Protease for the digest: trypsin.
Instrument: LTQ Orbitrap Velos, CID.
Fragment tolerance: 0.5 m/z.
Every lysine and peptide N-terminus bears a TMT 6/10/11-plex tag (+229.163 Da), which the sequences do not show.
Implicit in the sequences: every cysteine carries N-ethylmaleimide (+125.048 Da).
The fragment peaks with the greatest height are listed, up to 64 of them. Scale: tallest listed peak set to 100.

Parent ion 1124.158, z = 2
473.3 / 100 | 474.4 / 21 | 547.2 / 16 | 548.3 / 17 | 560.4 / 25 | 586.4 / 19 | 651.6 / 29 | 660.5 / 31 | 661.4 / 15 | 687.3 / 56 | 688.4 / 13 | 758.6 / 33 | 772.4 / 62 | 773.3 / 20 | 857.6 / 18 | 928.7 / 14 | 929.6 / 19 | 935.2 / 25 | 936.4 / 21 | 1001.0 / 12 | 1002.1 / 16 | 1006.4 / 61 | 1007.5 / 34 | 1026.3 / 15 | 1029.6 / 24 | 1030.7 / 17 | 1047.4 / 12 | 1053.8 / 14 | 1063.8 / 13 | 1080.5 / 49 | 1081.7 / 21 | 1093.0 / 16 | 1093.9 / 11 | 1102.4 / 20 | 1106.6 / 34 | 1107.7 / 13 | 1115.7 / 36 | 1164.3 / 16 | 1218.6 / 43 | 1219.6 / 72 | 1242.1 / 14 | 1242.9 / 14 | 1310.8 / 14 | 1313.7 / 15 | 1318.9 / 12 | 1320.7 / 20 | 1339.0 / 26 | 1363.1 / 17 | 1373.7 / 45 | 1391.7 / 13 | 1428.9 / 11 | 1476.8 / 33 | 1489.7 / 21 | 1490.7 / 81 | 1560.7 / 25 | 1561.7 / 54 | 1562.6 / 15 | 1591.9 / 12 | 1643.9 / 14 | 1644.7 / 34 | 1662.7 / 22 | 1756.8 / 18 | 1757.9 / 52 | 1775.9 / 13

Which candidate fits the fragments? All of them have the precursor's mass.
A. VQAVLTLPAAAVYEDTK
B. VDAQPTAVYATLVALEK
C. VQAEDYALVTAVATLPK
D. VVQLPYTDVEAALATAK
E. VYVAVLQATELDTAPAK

It is C, VQAEDYALVTAVATLPK. Matched fragment ions of the b and y series: 0 for A, 0 for B, 14 for C, 6 for D and 2 for E.

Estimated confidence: 0.99
Ion assignments:
y(2)	473.3
y(2) isotope	474.4
y(3)	586.4
y(4)	687.3
y(4) isotope	688.4
y(5)	758.6
b(5)	772.4
b(5) isotope	773.3
y(6)	857.6
y(7)	928.7
b(6)	935.2
b(7)	1006.4
b(7) isotope	1007.5
y(8)	1029.6
y(8) isotope	1030.7
b(9)	1218.6
b(11)-NH3	1373.7
b(12)	1489.7
b(13)	1560.7
b(14)-H2O	1643.9
b(15)-H2O	1756.8